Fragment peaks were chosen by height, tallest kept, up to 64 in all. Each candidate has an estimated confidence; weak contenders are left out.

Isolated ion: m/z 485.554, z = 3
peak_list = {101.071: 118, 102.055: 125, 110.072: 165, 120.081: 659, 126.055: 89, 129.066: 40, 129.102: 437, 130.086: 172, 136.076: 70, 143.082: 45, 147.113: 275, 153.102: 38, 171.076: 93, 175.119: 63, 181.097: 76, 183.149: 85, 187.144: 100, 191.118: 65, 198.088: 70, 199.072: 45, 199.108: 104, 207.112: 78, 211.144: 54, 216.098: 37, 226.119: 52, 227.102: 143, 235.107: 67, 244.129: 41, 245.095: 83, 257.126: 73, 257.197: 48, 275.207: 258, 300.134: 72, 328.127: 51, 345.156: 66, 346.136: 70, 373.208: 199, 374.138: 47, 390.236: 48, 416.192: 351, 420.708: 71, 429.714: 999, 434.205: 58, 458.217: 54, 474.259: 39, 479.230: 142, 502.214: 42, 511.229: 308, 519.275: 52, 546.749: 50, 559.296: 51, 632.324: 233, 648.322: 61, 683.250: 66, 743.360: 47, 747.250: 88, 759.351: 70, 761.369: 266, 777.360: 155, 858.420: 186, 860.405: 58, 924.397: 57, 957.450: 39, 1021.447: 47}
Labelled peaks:
147.113 y1 +K
275.207 y2 +K
390.236 y3 +D
519.275 y4 +E
648.322 y5 +E
777.360 y6 +E
924.397 y7 +M[Oxidation]
1021.447 y8 +P
511.229 y8(2+)
546.749 y9(2+) +A
216.098 b2 +QS
434.205 b4 +FA
129.102 y1-18
130.086 y1-17
257.197 y2-18
373.208 y3-17
759.351 y6-18
860.405 y7-64
957.450 y8-64
479.230 y8-64(2+)
198.088 b2-18
199.072 b2-17
345.156 b3-18
346.136 b3-17
416.192 b4-18
101.071 a1
207.112 internal-SF-28
235.107 internal-SF
244.129 internal-DK
245.095 internal-PM[Oxidation]
374.138 internal-PM[Oxidation]E
502.214 internal-EEDK
747.250 internal-PM[Oxidation]EEED
102.055 imm. E
120.081 imm. F
Assignment: QSFAPM[Oxidation]EEEDKK
Estimated probability: 0.99
Modified residues: oxidation on M6
Molecular formula: C61H95N15O24S
Monoisotopic mass: 1453.6395 Da
Share of listed intensity explained: 56%
Cleavages seen: 10 of 11
Protein match: LD11307p (Dmel\CG8545, A1Z909)
Position in protein: 30-41
Taxon: Drosophila melanogaster
Precursor neutral mass: 1453.640 Da

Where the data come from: Species: Drosophila melanogaster. The sample was digested using trypsin. Precursors were fragmented using HCD; instrument: Q Exactive.